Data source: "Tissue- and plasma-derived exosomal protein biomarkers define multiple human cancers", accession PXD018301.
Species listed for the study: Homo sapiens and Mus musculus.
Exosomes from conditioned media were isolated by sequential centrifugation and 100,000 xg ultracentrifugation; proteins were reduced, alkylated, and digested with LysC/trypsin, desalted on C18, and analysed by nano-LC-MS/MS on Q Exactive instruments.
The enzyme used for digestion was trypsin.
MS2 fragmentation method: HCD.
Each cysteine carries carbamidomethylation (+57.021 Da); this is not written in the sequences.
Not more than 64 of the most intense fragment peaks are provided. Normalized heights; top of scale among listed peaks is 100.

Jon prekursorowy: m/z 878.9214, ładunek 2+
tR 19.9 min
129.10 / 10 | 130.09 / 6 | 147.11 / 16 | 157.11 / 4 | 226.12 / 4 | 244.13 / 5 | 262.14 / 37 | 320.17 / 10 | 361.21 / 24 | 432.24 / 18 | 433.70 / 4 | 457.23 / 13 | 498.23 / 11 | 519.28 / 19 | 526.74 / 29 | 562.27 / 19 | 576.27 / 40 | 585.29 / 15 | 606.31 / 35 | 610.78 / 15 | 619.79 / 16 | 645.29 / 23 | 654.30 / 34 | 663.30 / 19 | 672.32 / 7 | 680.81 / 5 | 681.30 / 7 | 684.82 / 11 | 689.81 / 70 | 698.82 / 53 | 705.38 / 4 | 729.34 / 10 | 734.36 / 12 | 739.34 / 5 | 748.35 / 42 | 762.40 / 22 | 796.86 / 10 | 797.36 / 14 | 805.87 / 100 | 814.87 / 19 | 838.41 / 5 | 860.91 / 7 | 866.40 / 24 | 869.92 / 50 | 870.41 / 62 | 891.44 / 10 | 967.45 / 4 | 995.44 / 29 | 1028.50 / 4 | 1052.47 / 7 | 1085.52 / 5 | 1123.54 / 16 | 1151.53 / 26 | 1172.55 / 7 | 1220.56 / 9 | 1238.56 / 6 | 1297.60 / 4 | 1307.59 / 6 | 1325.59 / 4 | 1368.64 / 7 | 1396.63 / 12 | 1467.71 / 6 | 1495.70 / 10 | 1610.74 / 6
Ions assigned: 147.11 -> y1 | 262.14 -> y2 | 361.21 -> y3 | 432.24 -> y4 | 519.28 -> y5 | 606.31 -> y6 | 705.38 -> y7 | 762.40 -> y8 | 891.44 -> y9 | 1028.50 -> y10 | 1085.52 -> y11 | 1172.55 -> y12 | 320.17 -> b2 | 457.23 -> b3 | 585.29 -> b4 | 672.32 -> b5 | 729.34 -> b6 | 866.40 -> b7 | 995.44 -> b8 | 498.23 -> b8++ | 1052.47 -> b9 | 526.74 -> b9++ | 1151.53 -> b10 | 576.27 -> b10++ | 1238.56 -> b11 | 619.79 -> b11++ | 1325.59 -> b12 | 663.30 -> b12++ | 1396.63 -> b13 | 698.82 -> b13++ | 1495.70 -> b14 | 748.35 -> b14++ | 1610.74 -> b15 | 805.87 -> b15++ | 129.10 -> y1-H2O | 130.09 -> y1-NH3 | 244.13 -> y2-H2O | 1220.56 -> b11-H2O | 610.78 -> b11-H2O++ | 1307.59 -> b12-H2O | 654.30 -> b12-H2O++ | 689.81 -> b13-H2O++ | 739.34 -> b14-H2O++ | 796.86 -> b15-H2O++ | 797.36 -> b15-NH3++ | 838.41 -> a7 | 967.45 -> a8 | 1123.54 -> a10 | 1297.60 -> a12 | 1368.64 -> a13 | 1467.71 -> a14 | 869.92 -> parent-H2O++ | 870.41 -> parent-NH3++
Call: RYHQSGHEGVSSAVDK
Certainty: 0.99
Chemical formula: C73H113N25O26
Calculated mass: 1755.8289 Da
Precursor error: -0.3 ppm
Backbone bonds with an ion: 14 of 15
Protein: CD151 antigen (Cd151, O35566)
Species: Mus musculus
Measured neutral mass: 1755.828 Da